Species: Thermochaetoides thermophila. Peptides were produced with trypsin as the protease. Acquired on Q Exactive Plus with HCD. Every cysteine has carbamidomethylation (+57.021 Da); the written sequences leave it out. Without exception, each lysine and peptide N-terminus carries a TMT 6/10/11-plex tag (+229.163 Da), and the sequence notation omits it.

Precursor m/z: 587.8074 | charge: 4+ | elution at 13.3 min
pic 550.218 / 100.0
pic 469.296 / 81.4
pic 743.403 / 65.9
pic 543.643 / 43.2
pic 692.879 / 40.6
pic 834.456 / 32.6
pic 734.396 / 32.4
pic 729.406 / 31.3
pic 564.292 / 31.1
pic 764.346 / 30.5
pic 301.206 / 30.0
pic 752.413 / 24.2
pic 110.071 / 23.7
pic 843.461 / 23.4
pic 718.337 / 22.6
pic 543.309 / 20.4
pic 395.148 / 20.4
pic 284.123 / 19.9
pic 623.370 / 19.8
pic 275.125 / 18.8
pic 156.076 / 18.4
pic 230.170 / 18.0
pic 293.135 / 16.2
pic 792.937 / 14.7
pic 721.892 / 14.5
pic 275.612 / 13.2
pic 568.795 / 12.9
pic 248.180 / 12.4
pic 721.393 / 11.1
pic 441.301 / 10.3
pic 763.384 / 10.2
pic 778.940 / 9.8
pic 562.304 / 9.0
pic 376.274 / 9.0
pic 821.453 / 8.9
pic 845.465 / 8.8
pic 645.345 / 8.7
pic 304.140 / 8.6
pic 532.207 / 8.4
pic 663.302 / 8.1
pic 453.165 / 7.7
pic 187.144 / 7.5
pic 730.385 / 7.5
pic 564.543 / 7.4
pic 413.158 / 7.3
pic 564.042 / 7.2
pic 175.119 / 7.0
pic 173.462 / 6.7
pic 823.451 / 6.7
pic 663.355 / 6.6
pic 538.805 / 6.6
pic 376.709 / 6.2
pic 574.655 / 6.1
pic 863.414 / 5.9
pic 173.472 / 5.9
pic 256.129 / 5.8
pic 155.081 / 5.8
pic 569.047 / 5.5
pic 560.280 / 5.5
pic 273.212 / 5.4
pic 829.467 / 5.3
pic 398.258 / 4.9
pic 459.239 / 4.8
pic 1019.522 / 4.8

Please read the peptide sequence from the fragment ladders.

The precursor at m/z 587.8074, charge 4+, has a neutral mass of 2347.200 Da.

y ladder, starting at 19.018 for water plus a proton, read from the C-terminus:
y1 156.076: +137.058 = H
y2 293.135: +137.059 = H
y3 453.165: +160.030 = C(+57.02)
y4 550.218: +97.053 = P
y5 663.302: +113.084 = L/I
y6 764.346: +101.044 = T
y7 863.414: +99.068 = V
From the final y ion to the whole peptide (MH+): 1484.79 = a gap of unknown composition

b ladder as read from the N-terminus, with a proton (1.007) as the base:
b1 301.206: +300.199 = A with the terminal +229.16
b2 398.258: +97.052 = P
b3 469.296: +71.038 = A
b5 623.370: +154.074 = a gap that could be G + P
b6 752.413: +129.043 = E
b7 823.451: +71.038 = A

Across the two ladders, b 823.451 to the complement of y 863.414: 662.35 = a gap of unknown composition

These singly charged ions give only part of the sequence: APA(154.074 Da)EA(662.35 Da)VTLPCHH. Each L may be isoleucine.

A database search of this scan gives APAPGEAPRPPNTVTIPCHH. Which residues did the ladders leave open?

- PG: calculated 154.074, observed 154.074
- PRPPNT: calculated 662.350, observed 662.35
Calculated mass 2347.206 Da; observed 2347.200 Da.

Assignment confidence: 99%
Ion assignments:
imm H: 110.071
int PG: 155.081
y1: 156.076
whole tag: 230.170
a1: 273.212
y2-H2O: 275.125
y4++: 275.612
int PGE: 284.123
y2: 293.135
b1: 301.206
int PCH: 395.148
b2: 398.258
a3: 441.301
y3: 453.165
b3: 469.296
y4-H2O: 532.207
b9++: 538.805
y4: 550.218
b5: 623.370
y5: 663.302
int PRPPNT: 663.355
b12++: 692.879
b6-H2O: 734.396
b13++: 743.403
b6: 752.413
y13++: 763.384
y6: 764.346
b14++: 792.937
b7: 823.451
b15-H2O++: 834.456
b15++: 843.461
y7: 863.414